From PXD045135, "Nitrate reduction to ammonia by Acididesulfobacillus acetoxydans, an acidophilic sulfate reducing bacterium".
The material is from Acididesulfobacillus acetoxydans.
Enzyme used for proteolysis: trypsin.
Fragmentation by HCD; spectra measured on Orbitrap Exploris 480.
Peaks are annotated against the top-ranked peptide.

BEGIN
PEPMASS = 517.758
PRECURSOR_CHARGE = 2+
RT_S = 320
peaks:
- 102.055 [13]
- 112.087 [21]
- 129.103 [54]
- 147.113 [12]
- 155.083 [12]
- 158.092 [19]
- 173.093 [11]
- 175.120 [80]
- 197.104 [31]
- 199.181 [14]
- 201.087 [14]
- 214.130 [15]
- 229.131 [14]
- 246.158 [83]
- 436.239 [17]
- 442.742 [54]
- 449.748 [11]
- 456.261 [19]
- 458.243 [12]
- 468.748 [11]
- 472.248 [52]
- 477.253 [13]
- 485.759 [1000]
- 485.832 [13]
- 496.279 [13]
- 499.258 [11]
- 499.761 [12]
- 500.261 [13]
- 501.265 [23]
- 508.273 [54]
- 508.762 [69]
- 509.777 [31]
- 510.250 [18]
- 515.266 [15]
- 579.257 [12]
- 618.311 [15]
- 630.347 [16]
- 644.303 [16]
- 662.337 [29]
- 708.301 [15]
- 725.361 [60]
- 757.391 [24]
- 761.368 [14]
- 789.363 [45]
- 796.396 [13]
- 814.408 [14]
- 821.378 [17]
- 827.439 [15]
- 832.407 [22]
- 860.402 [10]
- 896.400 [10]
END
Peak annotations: 102.055 immonium E | 112.087 immonium R-NH3 | 158.092 y1-NH3 | 175.120 y1 | 197.104 b2-NH3 | 214.130 b2 | 229.131 y2-NH3 | 246.158 y2 | 456.261 b4 | 485.759 precursor-CH4SO²⁺ | 579.257 y5 | 644.303 y6-CH4SO | 708.301 y6 | 725.361 b7-CH4SO | 757.391 y7-CH4SO | 761.368 a7 | 789.363 b7 | 796.396 b8-CH4SO | 821.378 y7 | 832.407 a8 | 860.402 b8
Top candidate: GRIEGM[Oxidation]EAR, confident
Modified residues: oxidation on M6
Calculated monoisotopic mass: 1033.4975 Da
Intensity explained: 70%
Bonds covered: 5 of 8
Source protein: Elongation factor G (fusA, A0A8S0W1Y7)
Organism: Acididesulfobacillus acetoxydans
Measured neutral mass: 1033.501 Da